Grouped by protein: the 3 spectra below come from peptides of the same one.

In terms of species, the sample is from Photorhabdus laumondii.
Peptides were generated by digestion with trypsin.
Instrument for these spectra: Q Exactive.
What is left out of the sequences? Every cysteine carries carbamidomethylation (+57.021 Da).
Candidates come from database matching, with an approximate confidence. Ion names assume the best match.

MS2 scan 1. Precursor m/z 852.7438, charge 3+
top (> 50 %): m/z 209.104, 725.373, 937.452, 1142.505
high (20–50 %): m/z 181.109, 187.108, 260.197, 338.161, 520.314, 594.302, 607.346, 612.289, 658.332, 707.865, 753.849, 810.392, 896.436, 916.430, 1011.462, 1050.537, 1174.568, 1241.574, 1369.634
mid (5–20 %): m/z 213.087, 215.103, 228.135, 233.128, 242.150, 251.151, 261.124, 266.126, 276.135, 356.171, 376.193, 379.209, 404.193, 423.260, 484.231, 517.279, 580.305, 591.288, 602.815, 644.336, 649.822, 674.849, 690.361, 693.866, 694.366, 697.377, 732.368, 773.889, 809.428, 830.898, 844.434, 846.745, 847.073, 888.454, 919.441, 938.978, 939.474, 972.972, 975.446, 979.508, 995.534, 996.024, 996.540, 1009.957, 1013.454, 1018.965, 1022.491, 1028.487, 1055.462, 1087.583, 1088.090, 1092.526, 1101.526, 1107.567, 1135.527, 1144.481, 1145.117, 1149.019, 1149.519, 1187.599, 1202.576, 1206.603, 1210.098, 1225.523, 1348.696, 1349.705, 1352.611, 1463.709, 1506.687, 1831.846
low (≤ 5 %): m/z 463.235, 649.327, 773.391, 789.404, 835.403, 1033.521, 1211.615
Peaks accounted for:
260.197,y2 +IK
423.260,y3 +Y
520.314,y4 +P
607.346,y5 +S
896.436,y8 +SSD
1011.462,y9 +D
1142.505,y10 +M
1241.574,y11 +V
1369.634,y12 +Q
1506.687,y13 +H
753.849,y13^2
810.392,y14^2 +I
1831.846,y16 +PD
916.430,y16^2
972.972,y17^2 +L
1174.568,y20^2 +FQQ
209.104,b2 +HA
356.171,b3 +F
484.231,b4 +Q
612.289,b5 +Q
725.373,b6 +L
937.452,b8 +PD
1050.537,b9 +I
1187.599,b10 +H
594.302,b10^2
658.332,b11^2 +Q
707.865,b12^2 +V
773.391,b13^2 +M
830.898,b14^2 +D
975.446,b17^2 +SSD
1018.965,b18^2 +S
1149.019,b20^2 +PY
1352.611,y12-NH3
1028.487,y18-NH3^2
1092.526,y19-NH3^2
338.161,b3-H2O
919.441,b8-H2O
1033.521,b9-NH3
649.327,b11-H2O^2
649.822,b11-NH3^2
1009.957,b18-H2O^2
181.109,a2
697.377,a6
846.745,p-H2O^3
847.073,p-NH3^3
213.087,PD internal
228.135,QV internal
233.128,PY-CO internal
242.150,QL internal
251.151,IH internal
261.124,PY internal
266.126,HQ internal
276.135,FQ internal
379.209,IHQ internal
404.193,FQQ internal
463.235,PDIH internal
517.279,FQQL internal
591.288,PDIHQ internal
690.361,PDIHQV internal
773.889,b13^2 13C
1149.519,b20^2 13C
Call: HAFQQLPDIHQVMDSSDSPYIK
Certainty: 0.99

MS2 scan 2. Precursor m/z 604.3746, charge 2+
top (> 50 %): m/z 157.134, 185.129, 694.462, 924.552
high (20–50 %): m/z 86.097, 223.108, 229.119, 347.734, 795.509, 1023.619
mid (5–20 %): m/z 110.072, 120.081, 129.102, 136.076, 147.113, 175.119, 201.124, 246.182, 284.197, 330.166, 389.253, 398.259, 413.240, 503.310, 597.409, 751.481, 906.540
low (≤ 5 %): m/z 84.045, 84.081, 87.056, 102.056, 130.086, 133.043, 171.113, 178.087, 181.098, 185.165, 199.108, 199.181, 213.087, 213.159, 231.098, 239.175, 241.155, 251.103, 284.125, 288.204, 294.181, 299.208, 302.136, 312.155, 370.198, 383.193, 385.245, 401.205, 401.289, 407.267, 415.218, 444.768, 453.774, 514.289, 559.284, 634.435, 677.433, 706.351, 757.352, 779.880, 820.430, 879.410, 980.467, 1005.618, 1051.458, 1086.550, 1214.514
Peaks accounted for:
175.119,y1 +R
288.204,y2 +I
401.289,y3 +L
597.409,y5 +PV
299.208,y5^2
694.462,y6 +P
347.734,y6^2
795.509,y7 +T
398.259,y7^2
924.552,y8 +E
1023.619,y9 +V
185.129,b2 +AI
284.197,b3 +V
413.240,b4 +E
514.289,b5 +T
677.433,y6-NH3
389.253,y7-H2O^2
906.540,y8-H2O
453.774,y8-H2O^2
1005.618,y9-H2O
503.310,y9-H2O^2
157.134,a2
385.245,a4
171.113,TP-CO internal
181.098,TP-H2O internal
185.165,IV-CO internal
199.108,TP internal
201.124,VE-CO internal
213.087,ET-H2O internal
213.159,IV internal
229.119,VE internal
231.098,ET internal
294.181,PPV internal
312.155,VET-H2O internal
330.166,VET internal
407.267,PPVL internal
84.045,imm(E-H2O)
86.097,imm(L/I)
102.056,imm(E)
Call: AIVETPPVLIR
Certainty: 0.99

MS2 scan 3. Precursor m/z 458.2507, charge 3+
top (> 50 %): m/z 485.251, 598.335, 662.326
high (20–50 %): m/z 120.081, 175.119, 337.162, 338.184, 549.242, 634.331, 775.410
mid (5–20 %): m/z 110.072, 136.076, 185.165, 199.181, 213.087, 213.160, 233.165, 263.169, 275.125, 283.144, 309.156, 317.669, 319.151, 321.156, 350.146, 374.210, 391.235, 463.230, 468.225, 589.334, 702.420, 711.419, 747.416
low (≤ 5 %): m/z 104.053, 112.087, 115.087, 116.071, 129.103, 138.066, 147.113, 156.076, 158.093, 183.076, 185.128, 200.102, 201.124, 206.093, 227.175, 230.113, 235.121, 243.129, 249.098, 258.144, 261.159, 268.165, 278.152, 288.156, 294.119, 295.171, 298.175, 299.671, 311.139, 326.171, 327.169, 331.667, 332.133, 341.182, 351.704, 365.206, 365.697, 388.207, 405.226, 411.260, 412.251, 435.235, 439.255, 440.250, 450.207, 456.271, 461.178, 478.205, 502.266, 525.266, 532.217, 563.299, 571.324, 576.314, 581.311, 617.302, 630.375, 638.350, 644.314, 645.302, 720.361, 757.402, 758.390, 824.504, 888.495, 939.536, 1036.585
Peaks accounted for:
175.119,y1 +R
338.184,y2 +Y
485.251,y3 +F
243.129,y3^2
598.335,y4 +L
299.671,y4^2
711.419,y5 +L
824.504,y6 +I
939.536,y7 +D
1036.585,y8 +P
200.102,b2 +AQ
337.162,b3 +H
549.242,b5 +PD
275.125,b5^2
662.326,b6 +I
331.667,b6^2
775.410,b7 +L
388.207,b7^2
888.495,b8 +L
158.093,y1-NH3
321.156,y2-NH3
468.225,y3-NH3
581.311,y4-NH3
183.076,b2-NH3
319.151,b3-H2O
532.217,b5-NH3
644.314,b6-H2O
645.302,b6-NH3
757.402,b7-H2O
758.390,b7-NH3
634.331,a6
747.416,a7
199.181,IL-CO internal
213.087,PD internal
227.175,IL internal
233.165,LF-CO internal
235.121,HP internal
261.159,LF internal
283.144,FY-CO internal
311.139,FY internal
326.171,PDI internal
350.146,HPD internal
439.255,PDIL internal
463.230,HPDI internal
478.205,QHPD internal
110.072,imm(H)
112.087,imm(R-NH3)
120.081,imm(F)
136.076,imm(Y)
Call: AQHPDILLFYR
Certainty: 0.99

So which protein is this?
DNA mismatch repair protein MutS (mutS, Q7N8K0).

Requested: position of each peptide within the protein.
AQHPDILLFYR (22-32), HAFQQLPDIHQVMDSSDSPYIK (370-391), AIVETPPVLIR (410-420).

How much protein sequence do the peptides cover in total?
The sequence coverage is 44 of 851 residues, equal to 5%.